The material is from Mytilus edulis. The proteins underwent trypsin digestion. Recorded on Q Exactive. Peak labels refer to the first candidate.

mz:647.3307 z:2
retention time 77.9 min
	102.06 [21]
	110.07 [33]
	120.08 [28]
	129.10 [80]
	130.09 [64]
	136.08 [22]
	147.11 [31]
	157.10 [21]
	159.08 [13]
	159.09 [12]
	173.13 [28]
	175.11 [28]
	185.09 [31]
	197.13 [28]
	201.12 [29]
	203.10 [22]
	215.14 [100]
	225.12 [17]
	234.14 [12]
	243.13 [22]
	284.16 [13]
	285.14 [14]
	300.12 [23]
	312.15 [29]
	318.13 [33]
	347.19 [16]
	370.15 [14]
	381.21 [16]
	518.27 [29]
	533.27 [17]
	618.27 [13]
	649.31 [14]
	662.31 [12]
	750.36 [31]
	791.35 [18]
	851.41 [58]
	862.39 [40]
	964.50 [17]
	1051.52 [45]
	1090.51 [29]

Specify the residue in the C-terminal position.
Lysine (K).

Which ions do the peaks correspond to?
y1+ +K (147.11), y2+ +S (234.14), y3+ +F (381.21), y4+ +H (518.27), y5+ +M (649.31), y6+ +T (750.36), y7+ +T (851.41), y9+ +SL (1051.52), b2+ +EL (243.13), y1-H2O+ (129.10), y1-NH3+ (130.09), b2-H2O+ (225.12), b3-H2O+ (312.15), a1+ (102.06), a2+ (215.14), internal LS-CO (173.13), internal LS (201.12), internal HF (285.14), internal TMH (370.15), imm. H (110.07), imm. F (120.08)

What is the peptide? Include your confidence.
{"ELSLTTMHFSK": "almost certain"}
Looks chimeric with: TTDLAEEWAEK (2+, m/z 646.81): b2+ (203.10), b3+ (318.13), y3+ (347.19), y4+ (533.27), y5+ (662.31), y6+ (791.35), y7+ (862.39), y9+ (1090.51)